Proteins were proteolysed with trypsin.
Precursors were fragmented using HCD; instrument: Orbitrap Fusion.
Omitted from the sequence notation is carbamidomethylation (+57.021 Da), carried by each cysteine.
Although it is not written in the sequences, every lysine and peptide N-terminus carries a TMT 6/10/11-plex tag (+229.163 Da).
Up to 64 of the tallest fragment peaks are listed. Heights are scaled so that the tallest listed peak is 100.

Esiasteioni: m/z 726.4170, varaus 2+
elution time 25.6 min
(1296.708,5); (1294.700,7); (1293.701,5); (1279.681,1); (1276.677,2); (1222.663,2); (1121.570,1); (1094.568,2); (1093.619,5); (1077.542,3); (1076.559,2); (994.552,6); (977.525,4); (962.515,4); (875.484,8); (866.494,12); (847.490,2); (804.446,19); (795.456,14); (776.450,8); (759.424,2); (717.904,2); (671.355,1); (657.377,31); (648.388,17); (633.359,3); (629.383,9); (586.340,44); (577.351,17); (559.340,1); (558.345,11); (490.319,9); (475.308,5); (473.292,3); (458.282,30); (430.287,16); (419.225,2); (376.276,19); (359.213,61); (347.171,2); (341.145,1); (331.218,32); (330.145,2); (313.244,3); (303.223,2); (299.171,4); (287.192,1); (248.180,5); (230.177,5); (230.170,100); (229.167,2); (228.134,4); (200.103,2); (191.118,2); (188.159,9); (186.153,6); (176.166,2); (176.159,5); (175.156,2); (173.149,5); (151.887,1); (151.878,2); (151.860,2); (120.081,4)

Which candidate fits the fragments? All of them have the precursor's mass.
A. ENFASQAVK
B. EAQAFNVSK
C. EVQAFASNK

C fits best.

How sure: high, 99%
Annotated peaks: 376.276 = y1, 490.319 = y2, 577.351 = y3, 648.388 = y4, 795.456 = y5, 866.494 = y6, 994.552 = y7, 1093.619 = y8, 359.213 = b1, 458.282 = b2, 586.340 = b3, 657.377 = b4, 804.446 = b5, 875.484 = b6, 962.515 = b7, 1076.559 = b8, 473.292 = y2-NH3, 559.340 = y3-H2O, 977.525 = y7-NH3, 331.218 = a1, 430.287 = a2, 558.345 = a3, 629.383 = a4, 776.450 = a5, 847.490 = a6, 717.904 = p-NH3²⁺, 200.103 = int QA, 228.134 = int VQ, 299.171 = int VQA, 347.171 = int QAF, 120.081 = imm. F, 230.170 = whole tag